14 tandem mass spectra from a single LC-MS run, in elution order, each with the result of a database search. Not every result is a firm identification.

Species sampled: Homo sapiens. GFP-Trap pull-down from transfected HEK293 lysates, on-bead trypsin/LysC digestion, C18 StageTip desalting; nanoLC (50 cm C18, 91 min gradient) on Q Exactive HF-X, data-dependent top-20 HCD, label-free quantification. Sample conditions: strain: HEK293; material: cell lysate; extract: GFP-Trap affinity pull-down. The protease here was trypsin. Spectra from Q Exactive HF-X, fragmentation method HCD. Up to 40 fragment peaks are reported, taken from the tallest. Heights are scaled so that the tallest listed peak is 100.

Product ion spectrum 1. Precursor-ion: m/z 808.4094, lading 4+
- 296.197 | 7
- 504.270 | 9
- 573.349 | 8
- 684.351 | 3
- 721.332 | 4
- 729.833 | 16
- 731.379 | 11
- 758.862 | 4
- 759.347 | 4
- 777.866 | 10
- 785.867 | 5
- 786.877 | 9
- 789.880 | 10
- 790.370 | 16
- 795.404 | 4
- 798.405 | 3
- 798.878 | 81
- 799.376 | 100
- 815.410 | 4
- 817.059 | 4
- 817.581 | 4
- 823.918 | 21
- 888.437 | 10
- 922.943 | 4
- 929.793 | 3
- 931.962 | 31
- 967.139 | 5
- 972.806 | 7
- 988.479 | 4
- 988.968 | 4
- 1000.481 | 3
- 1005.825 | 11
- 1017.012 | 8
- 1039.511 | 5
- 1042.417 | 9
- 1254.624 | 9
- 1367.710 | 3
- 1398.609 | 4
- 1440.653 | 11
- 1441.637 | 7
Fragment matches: nothing assigned
Match: not identified

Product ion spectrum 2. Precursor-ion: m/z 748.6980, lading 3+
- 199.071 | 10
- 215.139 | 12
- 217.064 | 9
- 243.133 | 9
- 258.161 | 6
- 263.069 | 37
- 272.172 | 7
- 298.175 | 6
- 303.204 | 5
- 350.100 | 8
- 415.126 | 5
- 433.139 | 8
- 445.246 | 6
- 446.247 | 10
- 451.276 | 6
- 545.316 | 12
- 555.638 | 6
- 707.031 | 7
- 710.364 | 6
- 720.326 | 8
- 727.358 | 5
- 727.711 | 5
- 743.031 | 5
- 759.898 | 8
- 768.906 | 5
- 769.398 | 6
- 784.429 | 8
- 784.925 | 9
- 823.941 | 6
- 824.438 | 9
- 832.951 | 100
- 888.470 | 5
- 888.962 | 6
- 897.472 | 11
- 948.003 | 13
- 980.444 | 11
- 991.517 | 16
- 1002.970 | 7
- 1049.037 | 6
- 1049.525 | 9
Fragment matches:
784.429,y12++
832.951,y13++
897.472,y14++
948.003,y15++
991.517,y16++
1049.037,y17++
263.069,b2
350.100,b3
823.941,y13-H2O++
824.438,y13-NH3++
888.470,y14-H2O++
888.962,y14-NH3++
199.071,b2-CH4SO
433.139,b4-H2O
743.031,parent-NH3+++
215.139,int EI-CO
243.133,int EI
784.925,y12++ iso1
Match: M[Oxidation]DSTEPPYSQKR[Dimethyl]YEEIVK (prob. 20%); M[Oxidation]DSTEPPYSQK[Dimethyl]RYEEIVK (prob. 15%); something else (prob. 65%)
The peaks do not settle the modification site.

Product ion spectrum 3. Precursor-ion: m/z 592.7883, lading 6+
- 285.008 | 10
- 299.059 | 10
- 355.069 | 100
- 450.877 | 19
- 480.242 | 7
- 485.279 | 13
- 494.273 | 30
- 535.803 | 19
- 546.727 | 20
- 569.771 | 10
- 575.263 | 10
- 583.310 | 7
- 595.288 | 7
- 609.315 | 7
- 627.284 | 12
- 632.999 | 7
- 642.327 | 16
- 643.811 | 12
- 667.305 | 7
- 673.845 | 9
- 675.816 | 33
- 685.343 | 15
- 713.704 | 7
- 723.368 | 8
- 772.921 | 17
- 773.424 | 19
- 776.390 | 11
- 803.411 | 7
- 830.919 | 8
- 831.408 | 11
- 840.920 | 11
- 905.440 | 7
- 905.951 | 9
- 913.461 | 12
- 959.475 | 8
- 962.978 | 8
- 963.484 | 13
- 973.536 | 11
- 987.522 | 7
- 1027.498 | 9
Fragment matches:
569.771,y10++
627.284,y11++
675.816,y12++
450.877,y12+++
962.978,b17++
642.327,b17+++
1027.498,b18++
685.343,b18+++
595.288,y11-CH4SO++
643.811,y12-CH4SO++
667.305,y12-NH3++
963.484,b17++ iso1
Match: PFSNSHNALKLRFPAEDEFPDLSAHNNHM[Oxidation]AK at M+1 (prob. 60%); something else (prob. 40%)

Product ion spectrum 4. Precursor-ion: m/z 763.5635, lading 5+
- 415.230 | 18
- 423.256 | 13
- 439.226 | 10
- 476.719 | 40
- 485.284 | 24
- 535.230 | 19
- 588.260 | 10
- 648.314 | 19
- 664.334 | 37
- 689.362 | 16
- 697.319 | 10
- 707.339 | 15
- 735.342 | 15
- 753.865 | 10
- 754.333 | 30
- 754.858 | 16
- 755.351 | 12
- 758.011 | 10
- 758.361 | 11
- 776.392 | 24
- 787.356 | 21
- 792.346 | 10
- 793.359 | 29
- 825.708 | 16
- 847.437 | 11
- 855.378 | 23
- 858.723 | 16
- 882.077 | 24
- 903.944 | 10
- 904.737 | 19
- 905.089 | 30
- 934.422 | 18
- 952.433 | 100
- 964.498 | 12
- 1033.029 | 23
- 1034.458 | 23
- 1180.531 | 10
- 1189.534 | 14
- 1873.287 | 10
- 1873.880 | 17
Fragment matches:
439.226,y3
754.333,y6
855.378,y7
952.433,y8
476.719,y8++
588.260,b6
735.342,b7
792.346,b8
758.361,b15++
1189.534,b23++
793.359,b23+++
825.708,b24+++
858.723,b25+++
934.422,y8-H2O
1180.531,b23-H2O++
Match: KEAGSDFGPETSPVLHLDHSADSPVSSLPTAEDTYR at M+1 (prob. 90%)
From protein: Protein TANC1 (TANC1, Q9C0D5)

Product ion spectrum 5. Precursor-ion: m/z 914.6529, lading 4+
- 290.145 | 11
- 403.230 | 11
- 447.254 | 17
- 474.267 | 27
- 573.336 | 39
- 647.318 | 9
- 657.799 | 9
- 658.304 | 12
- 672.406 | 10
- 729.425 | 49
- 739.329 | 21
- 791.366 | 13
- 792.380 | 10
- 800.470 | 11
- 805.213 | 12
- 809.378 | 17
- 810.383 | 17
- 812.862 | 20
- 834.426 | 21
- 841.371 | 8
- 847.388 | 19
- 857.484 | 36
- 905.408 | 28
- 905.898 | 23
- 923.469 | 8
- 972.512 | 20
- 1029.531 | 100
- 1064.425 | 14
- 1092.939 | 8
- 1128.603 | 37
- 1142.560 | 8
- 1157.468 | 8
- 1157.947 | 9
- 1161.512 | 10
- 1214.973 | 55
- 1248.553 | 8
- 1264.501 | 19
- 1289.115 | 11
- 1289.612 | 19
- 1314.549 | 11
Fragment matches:
290.145,y2
403.230,y3
474.267,y4
573.336,y5
672.406,y6
729.425,y7
800.470,y8
857.484,y9
972.512,y10
1029.531,y11
1128.603,y12
1064.425,b20++
1092.939,b21++
1157.468,b22++
1214.973,b23++
1264.501,b24++
Match: LVHD[Dehydrated]M[Oxidation]NHPPSGEYFGQCGGCGEDVVGDGAGVVALDR (prob. 10%); LVHDM[Oxidation]NHPPSGE[Dehydrated]YFGQCGGCGEDVVGDGAGVVALDR (prob. 10%); LVHDM[Oxidation]NHPPS[Dehydrated]GEYFGQCGGCGEDVVGDGAGVVALDR (prob. 10%); something else (prob. 70%)
The peaks do not settle the modification site.

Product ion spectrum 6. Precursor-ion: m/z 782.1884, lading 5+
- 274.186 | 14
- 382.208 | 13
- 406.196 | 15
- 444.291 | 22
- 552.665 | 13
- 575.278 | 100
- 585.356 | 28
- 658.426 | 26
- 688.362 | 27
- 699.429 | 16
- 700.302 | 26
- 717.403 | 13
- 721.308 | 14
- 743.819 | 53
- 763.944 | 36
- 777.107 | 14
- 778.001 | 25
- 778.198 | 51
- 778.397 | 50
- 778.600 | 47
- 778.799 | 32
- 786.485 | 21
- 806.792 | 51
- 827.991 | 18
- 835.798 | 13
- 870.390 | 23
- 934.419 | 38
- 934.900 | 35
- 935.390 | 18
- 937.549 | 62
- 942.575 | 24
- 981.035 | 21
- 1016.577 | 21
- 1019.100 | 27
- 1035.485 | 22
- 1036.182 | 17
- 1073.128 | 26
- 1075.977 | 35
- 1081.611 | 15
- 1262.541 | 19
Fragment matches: nothing assigned
Match: no peptide assigned

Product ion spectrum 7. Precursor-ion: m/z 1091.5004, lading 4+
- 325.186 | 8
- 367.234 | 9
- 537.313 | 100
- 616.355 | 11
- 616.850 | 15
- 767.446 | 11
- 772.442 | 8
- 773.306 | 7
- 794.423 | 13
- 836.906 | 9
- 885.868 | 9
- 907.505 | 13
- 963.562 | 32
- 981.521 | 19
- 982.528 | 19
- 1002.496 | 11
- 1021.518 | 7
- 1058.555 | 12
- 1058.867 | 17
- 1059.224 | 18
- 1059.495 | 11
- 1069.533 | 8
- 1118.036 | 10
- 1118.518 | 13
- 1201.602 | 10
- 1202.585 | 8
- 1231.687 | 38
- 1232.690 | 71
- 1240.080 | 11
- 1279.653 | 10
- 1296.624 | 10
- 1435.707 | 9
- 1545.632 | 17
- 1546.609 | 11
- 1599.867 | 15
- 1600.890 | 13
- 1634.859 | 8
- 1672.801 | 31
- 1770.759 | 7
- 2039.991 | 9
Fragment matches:
1545.632,y13
773.306,y13++
1770.759,y15
885.868,y15++
1118.036,b18++
1240.080,b20++
1296.624,b21++
Match: RHPLFSDVDWENLQHQTMPFIPQPDDETDTSYFEAR at M+1 (prob. 45%); something else (prob. 55%)

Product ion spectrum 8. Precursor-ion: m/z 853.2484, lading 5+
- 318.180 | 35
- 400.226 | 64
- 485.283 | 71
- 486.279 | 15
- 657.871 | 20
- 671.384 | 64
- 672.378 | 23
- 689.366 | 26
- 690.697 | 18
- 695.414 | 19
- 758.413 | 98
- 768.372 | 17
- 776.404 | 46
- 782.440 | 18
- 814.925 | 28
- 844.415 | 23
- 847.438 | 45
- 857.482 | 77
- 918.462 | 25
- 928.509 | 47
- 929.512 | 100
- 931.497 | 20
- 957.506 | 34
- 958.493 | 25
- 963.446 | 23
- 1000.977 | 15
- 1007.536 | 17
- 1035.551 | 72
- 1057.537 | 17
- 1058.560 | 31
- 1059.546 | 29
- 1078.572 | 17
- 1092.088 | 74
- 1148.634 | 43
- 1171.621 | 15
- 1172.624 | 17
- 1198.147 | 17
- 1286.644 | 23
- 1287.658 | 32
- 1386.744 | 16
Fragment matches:
400.226,y3
671.384,y6
758.413,y7
857.482,y8
657.871,b12++
957.506,b18++
1035.551,b20++
690.697,b20+++
1092.088,b21++
1148.634,b22++
1386.744,b26++
1287.658,b37+++
Match: RRHEGLPGLAVQWGAIGDVGILVETM[Oxidation]STNDTIVSGTLPQR at M+2 (prob. 70%); RRHEGLPGLAVQWGAIGDVGILVETM[Oxidation]STN[Deamidated]DTIVSGTLPQR at M+1 (prob. 20%)
A deamidated peptide is hard to tell from a heavier isotope of the unmodified one.
From protein: Fatty acid synthase (FASN, P49327)

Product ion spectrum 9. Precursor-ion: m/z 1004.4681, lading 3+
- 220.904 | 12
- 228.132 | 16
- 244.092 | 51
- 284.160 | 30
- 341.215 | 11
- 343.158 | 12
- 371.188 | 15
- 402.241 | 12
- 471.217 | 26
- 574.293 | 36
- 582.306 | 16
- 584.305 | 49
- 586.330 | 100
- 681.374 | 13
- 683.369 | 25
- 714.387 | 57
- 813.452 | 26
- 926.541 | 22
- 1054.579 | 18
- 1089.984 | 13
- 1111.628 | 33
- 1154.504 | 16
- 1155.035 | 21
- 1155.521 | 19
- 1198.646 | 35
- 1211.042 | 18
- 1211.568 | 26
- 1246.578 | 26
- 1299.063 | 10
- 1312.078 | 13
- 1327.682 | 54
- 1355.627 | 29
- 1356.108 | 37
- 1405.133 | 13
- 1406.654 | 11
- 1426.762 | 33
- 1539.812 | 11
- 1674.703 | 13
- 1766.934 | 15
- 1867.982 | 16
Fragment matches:
402.241,y3
574.293,y5
1154.504,y20++
1211.042,y21++
1246.578,y22++
1312.078,y23++
1355.627,y24++
1405.133,y25++
1674.703,y15-H2O
1089.984,y19-H2O++
284.160,b3-H2O
371.188,b4-H2O
343.158,int DNI
Match: TTVSMALE[Dehydrated]EYLVCHGIP[Oxidation]CYTLDGDNIR (prob. 20%); TTVSMALE[Dehydrated]EYLVCH[Oxidation]GIPCYTLDGDNIR (prob. 5%); TTVS[Dehydrated]M[Oxidation]ALEEYLVCHGIPCYTLDGDNIR (prob. 5%); something else (prob. 70%)
The peaks do not settle the modification site.

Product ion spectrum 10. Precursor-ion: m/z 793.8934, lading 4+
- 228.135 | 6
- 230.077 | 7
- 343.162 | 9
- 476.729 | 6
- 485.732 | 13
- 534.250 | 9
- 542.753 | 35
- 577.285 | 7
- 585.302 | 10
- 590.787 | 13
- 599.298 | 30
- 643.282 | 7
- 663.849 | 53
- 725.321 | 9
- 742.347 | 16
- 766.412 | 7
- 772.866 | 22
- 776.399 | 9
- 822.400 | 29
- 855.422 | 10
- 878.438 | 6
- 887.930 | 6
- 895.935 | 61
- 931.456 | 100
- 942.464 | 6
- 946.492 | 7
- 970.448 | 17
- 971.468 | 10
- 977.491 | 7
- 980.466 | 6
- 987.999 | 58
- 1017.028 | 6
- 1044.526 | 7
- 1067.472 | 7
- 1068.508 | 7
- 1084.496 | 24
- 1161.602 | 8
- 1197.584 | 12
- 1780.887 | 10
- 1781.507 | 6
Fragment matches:
663.849,y10++
772.866,y12++
822.400,y13++
895.935,y14++
931.456,y15++
987.999,y16++
1044.526,y17++
643.282,b5
742.347,b6
855.422,b7
970.448,b8
485.732,b8++
1084.496,b9
542.753,b9++
1197.584,b10
599.298,b10++
725.321,b6-NH3
476.729,b8-H2O++
1067.472,b9-NH3
534.250,b9-NH3++
590.787,b10-NH3++
971.468,b17-NH3++
942.464,a8
228.135,int NL
230.077,int DN
343.162,int LDN
Match: QNRDEVLDNLLAFVCDIRPEIHENYR at M+1 (prob. 90%)
From protein: V-type proton ATPase subunit G 1 (ATP6V1G1, O75348)

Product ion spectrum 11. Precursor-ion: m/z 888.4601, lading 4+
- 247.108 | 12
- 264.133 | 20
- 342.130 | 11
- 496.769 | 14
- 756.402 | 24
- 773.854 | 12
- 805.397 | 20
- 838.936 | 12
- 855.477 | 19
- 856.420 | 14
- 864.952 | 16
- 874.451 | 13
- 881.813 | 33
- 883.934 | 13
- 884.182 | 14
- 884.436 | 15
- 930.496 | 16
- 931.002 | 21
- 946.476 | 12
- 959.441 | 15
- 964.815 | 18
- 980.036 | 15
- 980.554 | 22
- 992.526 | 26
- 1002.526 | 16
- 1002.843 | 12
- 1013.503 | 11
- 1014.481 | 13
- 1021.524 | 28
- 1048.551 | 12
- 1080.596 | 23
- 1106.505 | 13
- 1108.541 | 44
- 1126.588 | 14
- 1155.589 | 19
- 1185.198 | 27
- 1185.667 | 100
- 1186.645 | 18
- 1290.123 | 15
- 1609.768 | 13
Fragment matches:
756.402,y6
855.477,y7
992.526,y8
496.769,y8++
1155.589,y9
805.397,y13++
1290.123,y21++
964.815,y24+++
1002.526,y25+++
1021.524,y26+++
1108.541,y29+++
883.934,parent-NH3++++
342.130,int PDE
884.182,parent-NH3++++ iso1
884.436,parent-NH3++++ iso2
Match: IICSAGLSLLAEERQENLPDEIYHVYSFALR at M+1 (prob. 90%)
From protein: N-terminal Xaa-Pro-Lys N-methyltransferase 1 (NTMT1, Q9BV86)

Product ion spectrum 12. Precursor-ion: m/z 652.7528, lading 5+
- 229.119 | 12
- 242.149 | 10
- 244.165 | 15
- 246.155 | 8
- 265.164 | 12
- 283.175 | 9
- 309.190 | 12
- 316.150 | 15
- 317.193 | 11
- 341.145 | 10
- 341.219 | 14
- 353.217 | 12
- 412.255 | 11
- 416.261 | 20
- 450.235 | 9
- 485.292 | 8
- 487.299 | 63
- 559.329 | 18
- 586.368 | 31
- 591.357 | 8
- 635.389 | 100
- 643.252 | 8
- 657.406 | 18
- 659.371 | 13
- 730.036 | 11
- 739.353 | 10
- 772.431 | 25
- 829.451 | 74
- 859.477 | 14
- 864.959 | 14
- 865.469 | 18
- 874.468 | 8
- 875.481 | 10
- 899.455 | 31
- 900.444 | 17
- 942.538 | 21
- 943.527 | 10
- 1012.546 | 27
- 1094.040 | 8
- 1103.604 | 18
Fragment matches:
246.155,y2
317.193,y3
416.261,y4
487.299,y5
586.368,y6
657.406,y7
772.431,y8
829.451,y9
942.538,y10
242.149,int AVA
341.145,int PDQ
341.219,int AVAV
412.255,int VALQ
Match: VAGFVRDLGCERVALQFPDQLLGDAVAVAAR at M+3 (prob. 90%)
From protein: 2-(3-amino-3-carboxypropyl)histidine synthase subunit 2 (DPH2, Q9BQC3)

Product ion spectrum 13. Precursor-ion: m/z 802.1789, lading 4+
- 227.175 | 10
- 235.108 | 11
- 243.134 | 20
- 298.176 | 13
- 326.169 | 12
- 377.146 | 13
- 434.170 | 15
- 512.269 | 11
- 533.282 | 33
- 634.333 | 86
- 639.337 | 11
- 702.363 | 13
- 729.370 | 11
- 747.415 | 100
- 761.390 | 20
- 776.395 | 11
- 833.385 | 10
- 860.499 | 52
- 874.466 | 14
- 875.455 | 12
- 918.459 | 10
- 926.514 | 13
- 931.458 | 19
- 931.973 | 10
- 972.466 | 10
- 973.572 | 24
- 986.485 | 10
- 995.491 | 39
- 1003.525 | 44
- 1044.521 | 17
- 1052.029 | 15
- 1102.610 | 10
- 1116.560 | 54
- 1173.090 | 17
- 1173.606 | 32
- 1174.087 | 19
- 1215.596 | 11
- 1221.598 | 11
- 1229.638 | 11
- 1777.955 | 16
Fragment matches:
533.282,y4
634.333,y5
747.415,y6
860.499,y7
973.572,y8
1102.610,y9
702.363,b6
1044.521,b9
931.458,b15++
995.491,b16++
1052.029,b17++
1116.560,b18++
1173.090,b19++
1229.638,b20++
298.176,b3-H2O
986.485,b16-H2O++
227.175,int LL
243.134,int EL
Match: TTLKEEVNELQYRQEQLELLITNLMR at M+1 (prob. 90%)
From protein: Protein Spindly (SPDL1, Q96EA4)

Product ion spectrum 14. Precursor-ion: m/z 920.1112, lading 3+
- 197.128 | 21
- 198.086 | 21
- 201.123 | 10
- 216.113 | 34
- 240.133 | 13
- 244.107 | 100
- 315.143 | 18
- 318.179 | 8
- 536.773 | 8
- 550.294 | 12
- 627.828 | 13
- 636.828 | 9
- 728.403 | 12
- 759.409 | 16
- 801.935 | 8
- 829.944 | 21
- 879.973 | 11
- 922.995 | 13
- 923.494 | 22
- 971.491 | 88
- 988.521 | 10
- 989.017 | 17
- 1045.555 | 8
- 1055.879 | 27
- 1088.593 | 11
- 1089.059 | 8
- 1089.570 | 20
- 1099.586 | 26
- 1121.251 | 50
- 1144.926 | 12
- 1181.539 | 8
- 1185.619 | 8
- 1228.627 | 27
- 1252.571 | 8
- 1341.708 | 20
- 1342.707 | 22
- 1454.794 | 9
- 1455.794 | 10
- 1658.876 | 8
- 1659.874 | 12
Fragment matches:
1342.707,b11
1455.794,b12
728.403,b12++
801.935,b13++
923.494,b16++
Match: DEDLFRLKEPVLFVSGSADEMCEK at M+1 (prob. 50%); something else (prob. 50%)